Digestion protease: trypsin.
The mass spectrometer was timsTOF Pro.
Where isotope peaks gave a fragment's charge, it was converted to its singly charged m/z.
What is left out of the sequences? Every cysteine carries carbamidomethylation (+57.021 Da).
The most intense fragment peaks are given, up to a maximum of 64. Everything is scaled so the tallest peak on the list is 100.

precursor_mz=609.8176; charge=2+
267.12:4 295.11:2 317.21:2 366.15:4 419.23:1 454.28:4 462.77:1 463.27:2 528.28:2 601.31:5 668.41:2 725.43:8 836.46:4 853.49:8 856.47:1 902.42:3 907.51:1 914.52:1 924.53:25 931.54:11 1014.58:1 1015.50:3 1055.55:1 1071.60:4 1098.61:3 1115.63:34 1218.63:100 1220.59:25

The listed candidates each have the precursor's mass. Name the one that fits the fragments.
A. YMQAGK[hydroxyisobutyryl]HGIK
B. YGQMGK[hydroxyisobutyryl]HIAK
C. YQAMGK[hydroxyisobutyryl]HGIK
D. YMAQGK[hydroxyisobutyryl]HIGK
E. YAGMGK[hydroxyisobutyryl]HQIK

YMAQGK[hydroxyisobutyryl]HIGK, labeled D. b and y ions matched: 10 for A, 2 for B, 8 for C, 13 for D and 2 for E.

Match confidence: very likely, 90%
Peaks accounted for: {"a2": 267.12, "b2": 295.11, "y3": 317.21, "b3": 366.15, "y4": 454.28, "y8²⁺": 462.77, "y9²⁺": 528.28, "parent-NH3²⁺": 601.31, "y5": 668.41, "y6": 725.43, "y7-NH3": 836.46, "y7": 853.49, "b7": 902.42, "y8-NH3": 907.51, "y8": 924.53, "b8": 1015.50, "y9": 1055.55, "parent": 1218.63}